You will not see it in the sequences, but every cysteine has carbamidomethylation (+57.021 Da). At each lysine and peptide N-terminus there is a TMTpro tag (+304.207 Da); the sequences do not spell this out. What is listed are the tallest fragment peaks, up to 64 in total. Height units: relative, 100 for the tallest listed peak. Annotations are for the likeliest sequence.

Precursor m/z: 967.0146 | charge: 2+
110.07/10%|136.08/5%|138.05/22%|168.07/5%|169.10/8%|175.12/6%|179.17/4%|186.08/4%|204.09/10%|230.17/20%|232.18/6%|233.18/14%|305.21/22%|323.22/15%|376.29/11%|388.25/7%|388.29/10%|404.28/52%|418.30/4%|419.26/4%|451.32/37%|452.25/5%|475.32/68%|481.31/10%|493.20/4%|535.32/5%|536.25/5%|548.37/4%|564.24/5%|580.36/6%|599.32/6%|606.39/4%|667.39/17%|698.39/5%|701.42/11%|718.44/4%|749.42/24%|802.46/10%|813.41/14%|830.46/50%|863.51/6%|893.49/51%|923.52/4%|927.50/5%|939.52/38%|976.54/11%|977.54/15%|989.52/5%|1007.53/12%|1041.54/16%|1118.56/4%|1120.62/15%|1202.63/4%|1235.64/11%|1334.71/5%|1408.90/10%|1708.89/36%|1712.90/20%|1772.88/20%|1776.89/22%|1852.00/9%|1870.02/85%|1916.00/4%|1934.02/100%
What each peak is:
* 451.32 = y1
* 580.36 = y2
* 667.39 = y3
* 893.49 = y5
* 1007.53 = y6
* 1120.62 = y7
* 1235.64 = y8
* 1334.71 = y9
* 452.25 = b1
* 599.32 = b2
* 698.39 = b3
* 813.41 = b4
* 989.52 = y6-H2O
* 535.32 = b2-CH4SO
* 749.42 = b4-CH4SO
* 976.54 = b6-CH4SO
* 1202.63 = b8-CH4SO
* 305.21 = intact tag
Possible peptides:
- M[Oxidation]FVDLNPESEK, probability 0.99
Modified residues: oxidation on M1
Mass error: -0.7 ppm
Bond coverage: 9 of 10
Source protein: Guanine nucleotide-binding protein subunit alpha (LOC103054358, A0A9F2R3I4)
Residues the ladder does not order: P7-E8

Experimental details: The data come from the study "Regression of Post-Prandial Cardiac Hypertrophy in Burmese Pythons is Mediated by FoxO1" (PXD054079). Organism of origin: Python bivittatus. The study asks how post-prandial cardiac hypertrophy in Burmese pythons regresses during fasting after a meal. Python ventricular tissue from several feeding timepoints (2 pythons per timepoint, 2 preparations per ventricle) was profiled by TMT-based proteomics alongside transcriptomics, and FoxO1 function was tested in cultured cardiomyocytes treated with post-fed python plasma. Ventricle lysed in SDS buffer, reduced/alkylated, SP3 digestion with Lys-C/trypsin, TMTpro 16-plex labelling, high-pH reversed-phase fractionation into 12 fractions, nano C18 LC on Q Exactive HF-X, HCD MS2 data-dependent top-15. The sample: material: heart ventricle tissue; mixed: pooled feeding timepoints (TMT multiplex). Digestion was done with trypsin. Spectra were acquired on Q Exactive HF-X. Fragment peaks have been charge-reduced to 1+ wherever their charge could be determined.